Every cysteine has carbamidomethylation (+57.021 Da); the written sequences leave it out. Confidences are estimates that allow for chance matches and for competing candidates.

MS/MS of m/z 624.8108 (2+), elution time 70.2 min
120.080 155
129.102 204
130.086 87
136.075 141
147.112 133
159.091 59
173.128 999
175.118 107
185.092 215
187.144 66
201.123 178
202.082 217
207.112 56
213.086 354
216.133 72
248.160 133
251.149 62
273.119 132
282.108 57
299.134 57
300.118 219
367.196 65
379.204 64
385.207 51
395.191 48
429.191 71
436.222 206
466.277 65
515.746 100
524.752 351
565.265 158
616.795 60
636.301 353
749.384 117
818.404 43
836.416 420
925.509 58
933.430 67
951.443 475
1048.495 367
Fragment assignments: 147.112 -> y1 +K; 248.160 -> y2 +T; 379.204 -> y3 +M; 436.222 -> y4 +G; 565.265 -> y5 +E; 636.301 -> y6 +A; 749.384 -> y7 +L; 836.416 -> y8 +S; 951.443 -> y9 +D; 1048.495 -> y10 +P; 524.752 -> y10++; 201.123 -> b2 +SL; 129.102 -> y1-H2O; 130.086 -> y1-NH3; 818.404 -> y8-H2O; 933.430 -> y9-H2O; 515.746 -> y10-H2O++; 395.191 -> b4-H2O; 173.128 -> a2; 185.092 -> internal PD-CO; 213.086 -> internal PD; 282.108 -> internal PDS-H2O; 300.118 -> internal PDS
ID: SLPDSLAEGMTK
Confidence: 99%
Molecular formula: C52H89N13O20S | Calculated mass: 1247.6068 Da | Mass error: +0.2 ppm | Cleavages seen: 10 of 11 | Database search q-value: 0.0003 | From protein: Sorting nexin-13 (SNX13, Q9Y5W8) | Residues whose order the peaks leave open: S1-L2

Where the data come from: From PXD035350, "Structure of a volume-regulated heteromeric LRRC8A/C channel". Species in the dataset: Homo sapiens and Mus musculus. Protease: trypsin. Data acquired on Orbitrap Exploris 480.